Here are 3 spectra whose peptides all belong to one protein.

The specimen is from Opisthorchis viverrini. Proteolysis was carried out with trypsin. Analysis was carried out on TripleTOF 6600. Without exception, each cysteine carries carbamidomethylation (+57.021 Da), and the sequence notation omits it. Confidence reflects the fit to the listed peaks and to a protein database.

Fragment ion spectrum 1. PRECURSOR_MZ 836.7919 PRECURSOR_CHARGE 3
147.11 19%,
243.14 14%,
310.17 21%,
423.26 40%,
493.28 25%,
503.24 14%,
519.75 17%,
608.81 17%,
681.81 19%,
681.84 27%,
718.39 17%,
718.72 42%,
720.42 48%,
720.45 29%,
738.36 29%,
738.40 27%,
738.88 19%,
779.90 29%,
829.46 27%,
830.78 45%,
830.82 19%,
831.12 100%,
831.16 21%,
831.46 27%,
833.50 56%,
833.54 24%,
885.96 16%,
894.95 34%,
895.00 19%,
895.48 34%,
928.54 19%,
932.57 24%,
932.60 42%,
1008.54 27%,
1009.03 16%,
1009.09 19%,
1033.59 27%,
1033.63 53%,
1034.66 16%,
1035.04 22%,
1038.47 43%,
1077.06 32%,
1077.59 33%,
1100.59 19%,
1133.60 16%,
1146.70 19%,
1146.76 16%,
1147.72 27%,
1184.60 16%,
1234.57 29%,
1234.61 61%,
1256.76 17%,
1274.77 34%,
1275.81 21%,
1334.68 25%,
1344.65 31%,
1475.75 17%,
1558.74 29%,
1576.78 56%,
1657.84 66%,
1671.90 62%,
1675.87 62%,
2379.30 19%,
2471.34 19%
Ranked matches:
1. ELLHCNRDPVQLTVLPTVIYK [0.99]
Peak identities: 831.12 = prec-NH3^3; 1657.84 = b14-H2O; 1675.87 = b14; 1234.61 = b10; 833.50 = y7; 1576.78 = b13; 1033.63 = y9; 720.42 = y6; 830.78 = prec-H2O^3; 1038.47 = b8; 423.26 = y3; 894.95 = b15^2; 1274.77 = y11; 1077.06 = y18^2; 1344.65 = b11-H2O; 738.36 = b12^2; 779.90 = b13-H2O^2; 681.84 = b11^2; 1008.54 = y17^2; 493.28 = b4; 932.57 = y8; 1035.04 = b18-NH3^2; 310.17 = y2; 147.11 = y1; 2379.30 = y20; 928.54 = y16^2; 1146.70 = y10; 1256.76 = y11-H2O; 608.81 = b10-H2O^2; 519.75 = b8^2; 1475.75 = b12; 885.96 = b15-H2O^2; 1133.60 = y19^2

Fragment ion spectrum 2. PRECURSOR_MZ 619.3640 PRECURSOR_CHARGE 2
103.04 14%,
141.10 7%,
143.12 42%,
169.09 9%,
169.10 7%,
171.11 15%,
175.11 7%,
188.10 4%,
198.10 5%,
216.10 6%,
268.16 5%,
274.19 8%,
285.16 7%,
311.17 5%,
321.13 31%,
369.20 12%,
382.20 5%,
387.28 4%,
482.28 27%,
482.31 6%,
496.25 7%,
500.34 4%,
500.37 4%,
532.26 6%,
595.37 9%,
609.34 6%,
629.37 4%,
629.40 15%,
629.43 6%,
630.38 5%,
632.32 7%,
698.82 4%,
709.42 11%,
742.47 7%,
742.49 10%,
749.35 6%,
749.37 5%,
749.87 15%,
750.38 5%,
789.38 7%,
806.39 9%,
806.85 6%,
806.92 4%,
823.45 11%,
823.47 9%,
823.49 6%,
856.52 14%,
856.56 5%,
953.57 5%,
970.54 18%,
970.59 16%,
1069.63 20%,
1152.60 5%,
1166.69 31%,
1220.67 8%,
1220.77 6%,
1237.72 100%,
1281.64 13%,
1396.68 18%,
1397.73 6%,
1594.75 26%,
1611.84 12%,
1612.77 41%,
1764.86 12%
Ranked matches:
1. APVNNIELIVR [0.99]
Peak identities: 1237.72 = prec; 1166.69 = y10; 1069.63 = y9; 629.40 = y5; 856.52 = y7; 742.49 = y6; 274.19 = y2; 141.10 = a2; 496.25 = b5; 609.34 = b6; 268.16 = b3; 387.28 = y3

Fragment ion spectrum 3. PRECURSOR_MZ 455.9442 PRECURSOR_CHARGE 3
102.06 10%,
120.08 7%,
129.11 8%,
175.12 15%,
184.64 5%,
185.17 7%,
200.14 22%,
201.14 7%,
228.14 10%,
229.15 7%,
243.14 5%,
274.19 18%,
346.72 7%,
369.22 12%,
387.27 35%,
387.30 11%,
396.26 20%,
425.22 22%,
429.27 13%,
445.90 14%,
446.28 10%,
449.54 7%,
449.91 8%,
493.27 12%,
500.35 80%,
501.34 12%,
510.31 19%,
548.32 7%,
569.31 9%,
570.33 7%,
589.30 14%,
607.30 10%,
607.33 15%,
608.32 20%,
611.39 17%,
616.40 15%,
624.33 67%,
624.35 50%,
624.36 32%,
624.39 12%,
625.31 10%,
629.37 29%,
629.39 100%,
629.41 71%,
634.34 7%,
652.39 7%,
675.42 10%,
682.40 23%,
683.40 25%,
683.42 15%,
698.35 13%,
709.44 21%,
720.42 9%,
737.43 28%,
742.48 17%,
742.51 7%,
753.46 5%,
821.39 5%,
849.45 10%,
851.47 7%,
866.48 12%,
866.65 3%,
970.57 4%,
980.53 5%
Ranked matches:
1. KAPVNNIELIVR [0.99]
Peak identities: 629.39 = y5; 500.35 = y4; 624.35 = b6; 387.27 = y3; 737.43 = b7; 425.22 = b8-NH3^2; 200.14 = b2; 709.44 = a7; 396.26 = b4; 510.31 = b5; 274.19 = y2; 611.39 = y5-H2O; 742.48 = y6; 683.42 = prec^2; 175.12 = y1; 866.48 = b8; 369.22 = b7^2; 849.45 = b8-NH3; 228.14 = internal NI; 243.14 = internal IE; 970.57 = y8

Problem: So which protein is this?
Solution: PDZ/DHR/GLGF domain protein (X801_00419, A0A1S8XAB9).

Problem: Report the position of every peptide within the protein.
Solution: KAPVNNIELIVR (184-195), APVNNIELIVR (185-195), ELLHCNRDPVQLTVLPTVIYK (260-280).

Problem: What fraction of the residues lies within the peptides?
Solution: Sequence coverage is 11% (33 of 302 residues).